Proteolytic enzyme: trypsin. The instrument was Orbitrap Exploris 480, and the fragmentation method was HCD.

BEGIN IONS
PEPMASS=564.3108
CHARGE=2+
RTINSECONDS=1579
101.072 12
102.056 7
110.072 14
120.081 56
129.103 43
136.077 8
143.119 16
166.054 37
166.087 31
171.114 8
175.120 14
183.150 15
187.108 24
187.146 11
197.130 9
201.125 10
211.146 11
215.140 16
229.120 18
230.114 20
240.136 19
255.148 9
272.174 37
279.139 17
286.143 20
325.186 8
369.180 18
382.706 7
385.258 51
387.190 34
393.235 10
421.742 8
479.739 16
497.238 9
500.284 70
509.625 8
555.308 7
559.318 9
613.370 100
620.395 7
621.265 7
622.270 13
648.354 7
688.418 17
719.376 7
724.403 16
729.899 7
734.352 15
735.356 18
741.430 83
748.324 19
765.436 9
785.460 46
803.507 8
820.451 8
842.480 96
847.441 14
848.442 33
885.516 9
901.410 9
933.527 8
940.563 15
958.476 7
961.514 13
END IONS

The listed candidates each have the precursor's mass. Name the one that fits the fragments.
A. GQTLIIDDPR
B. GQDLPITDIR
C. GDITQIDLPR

Answer: C (GDITQIDLPR).

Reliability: 0.99
Fragment annotation: 613.370 [y5], 842.480 [y7], 741.430 [y6], 500.284 [y4], 385.258 [y3], 272.174 [y2], 387.190 [b4], 230.114 [int TQ], 286.143 [b3], 229.120 [int DI], 369.180 [b4-H2O], 215.140 [int IT], 724.403 [y6-NH3], 183.150 [int LP-CO], 175.120 [y1], 101.072 [imm Q], 187.146 [int IT-CO], 211.146 [int LP], 201.125 [int DI-CO], 497.238 [b5-H2O], 255.148 [y2-NH3], 197.130 [int IT-H2O], 421.742 [y7(2+)], 555.308 [precursor-H2O(2+)]